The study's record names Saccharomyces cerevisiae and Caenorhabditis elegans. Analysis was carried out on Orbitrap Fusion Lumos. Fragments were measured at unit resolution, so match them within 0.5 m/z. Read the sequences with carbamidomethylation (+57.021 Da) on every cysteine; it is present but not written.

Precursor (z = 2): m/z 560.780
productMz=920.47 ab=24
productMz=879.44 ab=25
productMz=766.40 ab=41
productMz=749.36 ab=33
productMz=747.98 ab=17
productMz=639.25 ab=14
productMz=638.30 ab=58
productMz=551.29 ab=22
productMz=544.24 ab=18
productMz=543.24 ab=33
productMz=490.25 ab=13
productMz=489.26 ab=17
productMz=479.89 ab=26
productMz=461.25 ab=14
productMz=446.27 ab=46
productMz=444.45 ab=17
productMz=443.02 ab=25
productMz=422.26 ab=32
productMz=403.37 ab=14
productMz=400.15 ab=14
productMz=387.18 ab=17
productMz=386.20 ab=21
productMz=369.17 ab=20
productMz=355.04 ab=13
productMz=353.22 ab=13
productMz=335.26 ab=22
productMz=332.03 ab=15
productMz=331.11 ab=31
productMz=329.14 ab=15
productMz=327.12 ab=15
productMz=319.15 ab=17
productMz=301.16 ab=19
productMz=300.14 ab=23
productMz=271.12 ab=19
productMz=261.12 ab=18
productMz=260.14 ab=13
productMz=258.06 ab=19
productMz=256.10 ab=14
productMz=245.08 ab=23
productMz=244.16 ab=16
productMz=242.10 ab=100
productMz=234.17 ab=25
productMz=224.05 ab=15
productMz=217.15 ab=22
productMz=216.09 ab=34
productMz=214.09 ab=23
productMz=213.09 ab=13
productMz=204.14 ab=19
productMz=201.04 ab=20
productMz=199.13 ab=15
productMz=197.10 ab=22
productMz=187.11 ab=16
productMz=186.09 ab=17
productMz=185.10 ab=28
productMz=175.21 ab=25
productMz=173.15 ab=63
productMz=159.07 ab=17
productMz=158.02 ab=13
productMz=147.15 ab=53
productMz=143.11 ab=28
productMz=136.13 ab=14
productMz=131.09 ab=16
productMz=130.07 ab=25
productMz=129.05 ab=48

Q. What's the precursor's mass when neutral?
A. With 1.00728 as the proton mass, (m/z − 1.00728) × 2 = 1119.545 Da.

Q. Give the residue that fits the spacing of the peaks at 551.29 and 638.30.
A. Measured gap 87.01 versus residue mass 87.03: a match to serine (S).

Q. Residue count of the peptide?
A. Number of residues: 10.

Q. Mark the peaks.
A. {"y1 +K": 147.15, "y2 +S": 234.17, "y3 +T": 335.26, "y4 +S": 422.26, "y5 +E": 551.29, "y6 +S": 638.30, "y7 +Q": 766.40, "y8 +L": 879.44, "b2 +(ac)-AQ": 242.10, "y1-H2O": 129.05, "y7-NH3": 749.36, "b2-H2O": 224.05, "a2": 214.09, "y6 13C": 639.25}

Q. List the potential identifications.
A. (ac)-AQLQSESTSK
ID confidence: 99%
Other candidates: nothing close

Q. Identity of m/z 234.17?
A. The peak at m/z 234.17 belongs to y2, i.e. the last 2 residues (SK), charge 1+.

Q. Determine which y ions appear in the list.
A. y1, y2, y3, y4, y5, y6, y7 and y8.

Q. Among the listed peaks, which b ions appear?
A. b2.

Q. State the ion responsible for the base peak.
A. The peak at m/z 242.10 is assigned to b2, which represents the first 2 residues (AQ), charge 1+.